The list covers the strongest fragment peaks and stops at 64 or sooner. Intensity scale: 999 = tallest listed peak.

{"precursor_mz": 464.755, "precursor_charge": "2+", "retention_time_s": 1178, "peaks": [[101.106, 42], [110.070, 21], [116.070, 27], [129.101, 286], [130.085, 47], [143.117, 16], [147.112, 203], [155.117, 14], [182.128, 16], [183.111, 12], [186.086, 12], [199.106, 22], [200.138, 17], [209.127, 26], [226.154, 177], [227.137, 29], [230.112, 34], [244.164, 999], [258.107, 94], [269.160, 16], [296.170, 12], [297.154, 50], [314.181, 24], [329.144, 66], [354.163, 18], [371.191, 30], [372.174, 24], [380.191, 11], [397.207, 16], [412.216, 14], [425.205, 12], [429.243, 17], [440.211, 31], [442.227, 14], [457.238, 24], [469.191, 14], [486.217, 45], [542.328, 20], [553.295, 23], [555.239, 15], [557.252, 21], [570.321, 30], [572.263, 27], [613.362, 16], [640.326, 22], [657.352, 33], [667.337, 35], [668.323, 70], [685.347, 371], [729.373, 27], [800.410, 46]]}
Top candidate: KANE(+14.02)LDPK (fairly high)
Bonds covered: 7 of 7; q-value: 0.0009; Protein: Tetratricopeptide TPR_2 repeat protein (Fjoh_2585, A5FGQ1); Observed mass: 927.495 Da; Stretches of unproven order: none
Marked peaks: 147.112 is y1, 244.164 is y2, 729.373 is y6, 800.410 is y7, 200.138 is b2, 314.181 is b3, 457.238 is b4, 570.321 is b5, 685.347 is b6, 129.101 is y1-H2O, 130.085 is y1-NH3, 226.154 is y2-H2O, 227.137 is y2-NH3, 182.128 is b2-H2O, 183.111 is b2-NH3, 296.170 is b3-H2O, 297.154 is b3-NH3, 440.211 is b4-NH3, 553.295 is b5-NH3, 667.337 is b6-H2O, 668.323 is b6-NH3, 101.106 is a1, 429.243 is a4, 542.328 is a5, 657.352 is a6, 186.086 is internal-AN, 230.112 is internal-NE(+14.02)-CO, 258.107 is internal-NE(+14.02), 329.144 is internal-ANE(+14.02), 354.163 is internal-E(+14.02)LD-H2O, 371.191 is internal-NE(+14.02)L, 372.174 is internal-E(+14.02)LD, 442.227 is internal-ANE(+14.02)L, 486.217 is internal-NE(+14.02)LD

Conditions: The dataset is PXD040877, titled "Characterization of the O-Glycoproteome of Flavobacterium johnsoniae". Derived from Flavobacterium johnsoniae UW101. Experimental condition: strain: UW101; material: soluble fraction; extract: SDS-PAGE gel bands, trypsin digest. The peptides result from digestion with trypsin. Spectrometer: Orbitrap Fusion Lumos.